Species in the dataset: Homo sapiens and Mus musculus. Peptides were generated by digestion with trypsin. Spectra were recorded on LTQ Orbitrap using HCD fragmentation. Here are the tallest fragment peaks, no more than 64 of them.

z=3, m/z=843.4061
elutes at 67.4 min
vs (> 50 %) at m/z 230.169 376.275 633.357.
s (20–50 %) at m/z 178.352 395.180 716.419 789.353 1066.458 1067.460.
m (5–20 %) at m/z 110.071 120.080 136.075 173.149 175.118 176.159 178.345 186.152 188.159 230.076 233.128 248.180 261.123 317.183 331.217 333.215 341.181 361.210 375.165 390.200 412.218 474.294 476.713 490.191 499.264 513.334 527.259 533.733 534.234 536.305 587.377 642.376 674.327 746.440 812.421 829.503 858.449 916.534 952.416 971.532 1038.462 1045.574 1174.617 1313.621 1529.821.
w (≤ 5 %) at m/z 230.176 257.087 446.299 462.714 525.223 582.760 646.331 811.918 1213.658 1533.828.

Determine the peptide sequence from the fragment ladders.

At charge 3+, a precursor m/z of 843.4061 gives a neutral mass of 2527.196 Da.

y ions, from the C-terminus, starting at water plus a proton (19.018):
y1 376.275: +357.257 = K(+229.16)
y2 536.305: +160.030 = C(+57.02)
y3 633.357: +97.052 = P
y4 746.440: +113.083 = L/I
The last y ion falls 1781.76 short of MH+, which corresponds to an open gap

The b series is read from the N-terminus and starts from a proton (1.007):
b1 390.200: +389.193 = C(+57.02) with the terminal +229.16
b2 527.259: +137.059 = H
b3 674.327: +147.068 = F
b4 789.353: +115.026 = D
b5 952.416: +163.063 = Y
b6 1066.458: +114.042 = N

Joining the ladders at b 1066.458 and y 746.440: 716.31 = an open gap

Together the steps give (tmt)-C(cam)HFDYN(716.31 Da)LPC(cam)K(tmt), with each open stretch written as its mass. Any L could be I.

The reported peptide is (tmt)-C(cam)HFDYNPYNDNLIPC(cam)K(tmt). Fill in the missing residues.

716.31 = PYNDNL (calculated 716.313)
The whole peptide comes to 2527.203 Da, against 2527.196 measured.

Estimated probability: 99%
Fragment annotation: imm(H) at 110.07; imm(F) at 120.08; imm(Y) at 136.08; internal ND at 230.08; tag ion at 230.17; internal PY-CO at 233.13; internal PY at 261.12; y3 2+ at 317.18; internal YNP at 375.17; y1 at 376.28; b1 at 390.20; b4 2+ at 395.18; b5 2+ at 476.71; internal DYNP at 490.19; a2 at 499.26; b6-NH3 2+ at 525.22; b2 at 527.26; b6 2+ at 533.73; b6 2+ 13C at 534.23; y2 at 536.31; y3 at 633.36; a3 at 646.33; b3 at 674.33; y4 at 746.44; b4 at 789.35; b5 at 952.42; a6 at 1038.46; b6 at 1066.46; b6 13C at 1067.46